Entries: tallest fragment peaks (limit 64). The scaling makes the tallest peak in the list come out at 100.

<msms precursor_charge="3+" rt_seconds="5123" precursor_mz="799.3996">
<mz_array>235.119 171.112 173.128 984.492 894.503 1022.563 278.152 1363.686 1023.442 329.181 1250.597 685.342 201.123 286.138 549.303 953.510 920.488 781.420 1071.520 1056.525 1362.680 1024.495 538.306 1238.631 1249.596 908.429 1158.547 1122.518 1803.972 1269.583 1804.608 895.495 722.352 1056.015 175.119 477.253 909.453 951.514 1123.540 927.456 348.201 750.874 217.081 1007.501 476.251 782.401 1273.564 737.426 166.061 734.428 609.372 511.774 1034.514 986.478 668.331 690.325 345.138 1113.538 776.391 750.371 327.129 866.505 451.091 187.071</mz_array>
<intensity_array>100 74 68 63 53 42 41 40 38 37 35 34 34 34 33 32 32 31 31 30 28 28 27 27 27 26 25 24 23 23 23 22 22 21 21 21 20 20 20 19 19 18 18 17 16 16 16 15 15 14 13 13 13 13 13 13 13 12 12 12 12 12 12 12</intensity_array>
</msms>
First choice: GLDPERIIGATDSSGELM[Oxidation]FLMK
Match confidence: 0.99
PTMs: oxidation on M18
Calculated monoisotopic mass: 2395.1763 Da
Mass error: +0.3 ppm
Explained intensity: 44%
Cleavages seen: 16 of 21
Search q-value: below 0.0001
Source protein: Chromobox protein homolog 3 (CBX3, Q13185)
Measured neutral mass: 2395.177 Da
Peak annotations:
* 278.15 = y(2)
* 538.31 = y(4)
* 685.34 = y(5)
* 927.46 = y(7)
* 984.49 = y(8)
* 1071.52 = y(9)
* 1158.55 = y(10)
* 1273.56 = y(11)
* 1007.50 = y(18)(2+)
* 1056.02 = y(19)(2+)
* 1113.54 = y(20)(2+)
* 171.11 = b(2)
* 286.14 = b(3)
* 668.33 = b(6)
* 781.42 = b(7)
* 894.50 = b(8)
* 951.51 = b(9)
* 1022.56 = b(10)
* 1238.63 = b(12)
* 734.43 = y(6)-64
* 909.45 = y(7)-18
* 920.49 = y(8)-64
* 866.51 = a(8)
* 345.14 = internal-GATD
* 609.37 = internal-PERII
* 1056.53 = y(19)(2+)+i

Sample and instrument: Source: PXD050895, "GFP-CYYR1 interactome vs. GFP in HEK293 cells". Organism: Homo sapiens. Recorded for this sample: strain: HEK293; material: cell lysate; extract: GFP-Trap affinity pull-down. The proteins were cleaved with trypsin. Fragmentation by HCD; spectra measured on Q Exactive HF-X.